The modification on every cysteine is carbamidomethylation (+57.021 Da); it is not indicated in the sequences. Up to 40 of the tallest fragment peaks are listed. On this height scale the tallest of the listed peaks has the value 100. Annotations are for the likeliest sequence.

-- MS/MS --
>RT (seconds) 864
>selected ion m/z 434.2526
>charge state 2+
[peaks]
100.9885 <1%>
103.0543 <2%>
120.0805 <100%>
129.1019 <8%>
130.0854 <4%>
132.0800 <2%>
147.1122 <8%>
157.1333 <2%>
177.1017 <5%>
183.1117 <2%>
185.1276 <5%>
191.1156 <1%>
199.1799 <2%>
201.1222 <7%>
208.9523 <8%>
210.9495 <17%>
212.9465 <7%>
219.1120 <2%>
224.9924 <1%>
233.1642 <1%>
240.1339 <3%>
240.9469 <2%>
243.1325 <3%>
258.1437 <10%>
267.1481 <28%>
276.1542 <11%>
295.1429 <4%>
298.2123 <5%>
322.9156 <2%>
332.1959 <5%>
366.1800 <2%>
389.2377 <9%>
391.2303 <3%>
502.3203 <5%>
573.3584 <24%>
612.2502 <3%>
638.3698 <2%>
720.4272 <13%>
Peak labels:
147.11 → y1 +K
276.15 → y2 +E
389.24 → y3 +I
502.32 → y4 +L
573.36 → y5 +A
720.43 → y6 +F
295.14 → b2 +FF
366.18 → b3 +A
129.10 → y1-H2O
130.09 → y1-NH3
258.14 → y2-H2O
267.15 → a2
157.13 → internal AL-CO
185.13 → internal AL
191.12 → internal FA-CO
219.11 → internal FA
243.13 → internal IE
298.21 → internal ALI
332.20 → internal FAL
120.08 → imm. F
Top hit: FFALIEK
How sure: 99%
Close rivals: n/a
Modified residues: none; Monoisotopic mass: 866.4902 Da; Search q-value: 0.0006; Species: Dictyostelium discoideum; Observed mass: 866.491 Da

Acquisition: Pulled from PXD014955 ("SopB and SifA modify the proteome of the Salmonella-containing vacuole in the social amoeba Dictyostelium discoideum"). Species in the dataset: Dictyostelium discoideum and Salmonella enterica subsp. enterica serovar Typhimurium str. 14028S. Sample conditions: fraction: gel slice 4. The peptides result from digestion with trypsin. Mass spectrometer Q Exactive, fragmentation HCD.